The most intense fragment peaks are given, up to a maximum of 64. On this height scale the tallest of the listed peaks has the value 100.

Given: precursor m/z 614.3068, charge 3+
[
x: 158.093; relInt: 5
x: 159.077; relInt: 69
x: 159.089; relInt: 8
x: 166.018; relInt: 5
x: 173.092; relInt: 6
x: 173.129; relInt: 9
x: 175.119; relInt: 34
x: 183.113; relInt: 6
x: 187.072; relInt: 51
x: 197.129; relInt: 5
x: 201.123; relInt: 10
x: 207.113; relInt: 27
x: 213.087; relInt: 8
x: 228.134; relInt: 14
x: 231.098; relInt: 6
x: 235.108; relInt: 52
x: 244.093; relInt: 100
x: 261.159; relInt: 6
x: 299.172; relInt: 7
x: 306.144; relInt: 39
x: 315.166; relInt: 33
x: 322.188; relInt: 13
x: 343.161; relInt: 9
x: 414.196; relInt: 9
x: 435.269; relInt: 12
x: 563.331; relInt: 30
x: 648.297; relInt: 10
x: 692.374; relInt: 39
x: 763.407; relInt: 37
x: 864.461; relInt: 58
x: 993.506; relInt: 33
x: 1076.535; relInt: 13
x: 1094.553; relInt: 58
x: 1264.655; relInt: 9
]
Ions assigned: 175.119 -> y1 +R, 322.188 -> y2 +F, 435.269 -> y3 +L, 563.331 -> y4 +Q, 692.374 -> y5 +E, 763.407 -> y6 +A, 864.461 -> y7 +T, 993.506 -> y8 +E, 1094.553 -> y9 +T, 1264.655 -> y11 +AV, 187.072 -> b2 +DA, 244.093 -> b3 +G, 343.161 -> b4 +V, 414.196 -> b5 +A, 648.297 -> b7 +YA, 158.093 -> y1-NH3, 1076.535 -> y9-H2O, 159.077 -> a2, 315.166 -> a4, 173.092 -> internal TA, 173.129 -> internal VT-CO, 183.113 -> internal VT-H2O, 201.123 -> internal VT, 207.113 -> internal AY-CO, 213.087 -> internal TE-H2O, 228.134 -> internal AGV, 231.098 -> internal TE, 235.108 -> internal AY, 261.159 -> internal LF, 299.172 -> internal AGVA, 306.144 -> internal AYA
Top hit: DAGVAYAVTETAEQLFR
P(correct): 0.99
Precursor error: -0.9 ppm
Share of listed intensity explained: 98%
Bonds covered: 15 of 16
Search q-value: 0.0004
From protein: 3-hydroxyisobutyrate dehydrogenase (THAPSDRAFT_2669, B8BV12)
Position in protein: 263-279
Neutral mass: 1839.899 Da

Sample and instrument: Experimental condition: organism: Thalassiosira pseudonana; strain: CCMP1335; material: whole cells; treatment: cobalt added (no zinc); time: log phase; medium: EDTA-buffered trace metal seawater medium. Cleaved with trypsin. The instrument in this experiment was Q Exactive.